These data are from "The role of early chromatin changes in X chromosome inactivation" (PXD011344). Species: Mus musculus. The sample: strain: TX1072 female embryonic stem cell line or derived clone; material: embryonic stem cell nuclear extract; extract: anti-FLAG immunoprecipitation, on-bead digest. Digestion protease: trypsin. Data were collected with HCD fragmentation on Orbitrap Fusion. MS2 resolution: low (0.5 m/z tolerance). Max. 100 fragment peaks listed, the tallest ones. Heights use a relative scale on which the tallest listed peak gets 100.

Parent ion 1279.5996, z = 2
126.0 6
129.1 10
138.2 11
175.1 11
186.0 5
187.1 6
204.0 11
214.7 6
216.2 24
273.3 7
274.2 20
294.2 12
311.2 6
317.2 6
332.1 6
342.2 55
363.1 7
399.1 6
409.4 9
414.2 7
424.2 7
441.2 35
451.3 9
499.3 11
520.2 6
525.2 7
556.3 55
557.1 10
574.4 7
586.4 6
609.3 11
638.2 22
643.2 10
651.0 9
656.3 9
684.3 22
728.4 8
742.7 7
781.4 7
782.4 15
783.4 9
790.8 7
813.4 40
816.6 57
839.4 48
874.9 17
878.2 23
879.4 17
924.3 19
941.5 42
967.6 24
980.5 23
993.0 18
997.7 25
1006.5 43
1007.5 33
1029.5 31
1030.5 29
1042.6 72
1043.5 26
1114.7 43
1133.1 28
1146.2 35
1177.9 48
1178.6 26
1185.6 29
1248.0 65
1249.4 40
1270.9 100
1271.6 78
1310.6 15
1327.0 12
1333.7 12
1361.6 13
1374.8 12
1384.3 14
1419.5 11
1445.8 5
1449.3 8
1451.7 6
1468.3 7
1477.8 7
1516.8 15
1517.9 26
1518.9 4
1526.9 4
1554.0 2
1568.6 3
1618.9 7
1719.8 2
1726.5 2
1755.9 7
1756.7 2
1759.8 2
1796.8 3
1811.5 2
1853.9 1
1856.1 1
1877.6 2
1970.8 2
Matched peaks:
129.1	y1-H2O
187.1	b2-H2O
294.2	y2
342.2	b3
441.2	b4
556.3	b5
557.1	b5 isotope
638.2	y5
656.3	a6
684.3	b6
782.4	y7
783.4	y7 isotope
813.4	b7
839.4	y8
924.3	b8-NH3
941.5	b8
967.6	y9
993.0	y18-H2O²⁺
1042.6	b9
1043.5	b9 isotope
1114.7	y10
1133.1	b21²⁺
1177.9	y21²⁺
1185.6	y11
1270.9	prec-H2O²⁺
1271.6	prec-NH3²⁺
1516.8	y14
1719.8	b15
1759.8	b16-NH3
Best candidate: FGHVDQEKTPSFAFQGGSNTEFK (firm)
Modified residues: none
Molecular formula: C115H164N30O37
Theoretical neutral mass: 2557.1874 Da
Precursor error: -1.1 ppm
Share of listed intensity explained: 49%
Cleavages seen: 15 of 22
Taxon: Mus musculus
Measured neutral mass: 2557.185 Da